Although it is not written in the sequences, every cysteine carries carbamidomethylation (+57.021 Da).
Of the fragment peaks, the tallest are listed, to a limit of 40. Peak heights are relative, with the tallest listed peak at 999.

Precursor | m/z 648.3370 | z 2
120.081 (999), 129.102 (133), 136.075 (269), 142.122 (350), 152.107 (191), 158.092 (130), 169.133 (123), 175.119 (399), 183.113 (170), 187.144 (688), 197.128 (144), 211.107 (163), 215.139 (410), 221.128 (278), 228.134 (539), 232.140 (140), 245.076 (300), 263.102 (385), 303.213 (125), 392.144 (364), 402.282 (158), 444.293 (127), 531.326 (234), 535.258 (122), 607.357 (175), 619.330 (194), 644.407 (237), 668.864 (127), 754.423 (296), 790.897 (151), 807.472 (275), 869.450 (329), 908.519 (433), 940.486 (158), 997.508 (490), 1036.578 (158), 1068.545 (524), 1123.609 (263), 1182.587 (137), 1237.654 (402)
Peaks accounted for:
immonium F 120.081
immonium Y 136.075
y1-NH3+ 158.092
y1+ 175.119
b2-NH3+ 211.107
b2+ 228.134
y2+ 232.140
int(DF) 263.102
y4+ 444.293
y5+ 607.357
y6+ 754.423
y7+ 869.450
y8+ 940.486
y9+ 997.508
y10+ 1068.545
y11+ 1182.587
Proposed peptides:
1. INAGADFYIVGR (very likely)
Mods: none; Monoisotopic mass: 1294.6670 Da; Error: -5.8 ppm; Backbone bonds with an ion: 10 of 11; Protein match: sulfate adenylyltransferase (AXG93_2767s1070, A0A176VUX1); Protein positions: 376-387

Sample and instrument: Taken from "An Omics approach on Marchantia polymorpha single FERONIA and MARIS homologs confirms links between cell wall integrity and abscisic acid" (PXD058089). The biological source of the sample is Marchantia polymorpha. Experimental condition: run type: fraction series; material: thallus with rhizoids; pooled conditions: Tak-1, Tak-2, Mpfer-1, Mpmri-1; extract: strong cation exchange fractionation; fraction: SCX fraction 7. The sample was digested using trypsin. Run on Q Exactive Plus, fragmented with HCD.